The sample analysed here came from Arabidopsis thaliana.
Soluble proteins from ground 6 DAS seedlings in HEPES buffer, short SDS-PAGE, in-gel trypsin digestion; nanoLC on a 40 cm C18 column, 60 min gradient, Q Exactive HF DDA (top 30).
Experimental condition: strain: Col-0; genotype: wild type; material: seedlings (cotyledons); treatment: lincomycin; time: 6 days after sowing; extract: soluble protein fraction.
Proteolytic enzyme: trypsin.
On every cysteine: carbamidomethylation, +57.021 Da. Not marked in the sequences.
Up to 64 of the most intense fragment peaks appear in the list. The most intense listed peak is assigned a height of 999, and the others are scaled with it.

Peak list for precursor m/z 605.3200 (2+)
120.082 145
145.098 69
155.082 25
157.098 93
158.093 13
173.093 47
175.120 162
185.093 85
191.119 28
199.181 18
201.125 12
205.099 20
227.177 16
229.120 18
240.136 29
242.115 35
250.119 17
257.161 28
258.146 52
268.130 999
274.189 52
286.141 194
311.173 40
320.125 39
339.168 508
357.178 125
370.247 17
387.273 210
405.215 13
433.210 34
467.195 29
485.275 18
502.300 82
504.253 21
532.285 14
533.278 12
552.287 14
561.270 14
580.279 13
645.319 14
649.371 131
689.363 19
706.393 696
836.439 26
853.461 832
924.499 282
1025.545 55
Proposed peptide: [Formyl]-GVTAFGFDLVR (good)
Mods: formylation on the N-terminus | Chemical formula: C56H84N14O16 | Precursor error: +5.3 ppm | Cleavages seen: 9 of 10 | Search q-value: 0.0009
Annotated peaks: {"120.082": "Imm-F", "145.098": "int. TA-CO", "155.082": "int. TA-H2O", "157.098": "a2", "158.093": "y1-NH3", "173.093": "int. TA", "175.120": "y1", "185.093": "b2", "201.125": "int. VT", "205.099": "int. FG", "229.120": "int. DL", "257.161": "y2-NH3", "258.146": "a3", "268.130": "b3-H2O", "274.189": "y2", "286.141": "b3", "320.125": "int. GFD", "339.168": "b4-H2O", "357.178": "b4", "370.247": "y3-NH3", "387.273": "y3", "433.210": "int. GFDL", "467.195": "int. FGFD", "485.275": "y4-NH3", "502.300": "y4", "504.253": "b5", "533.278": "a6", "561.270": "b6", "649.371": "y5", "689.363": "y6-NH3", "706.393": "y6", "836.439": "y7-NH3", "853.461": "y7", "924.499": "y8", "1025.545": "y9"}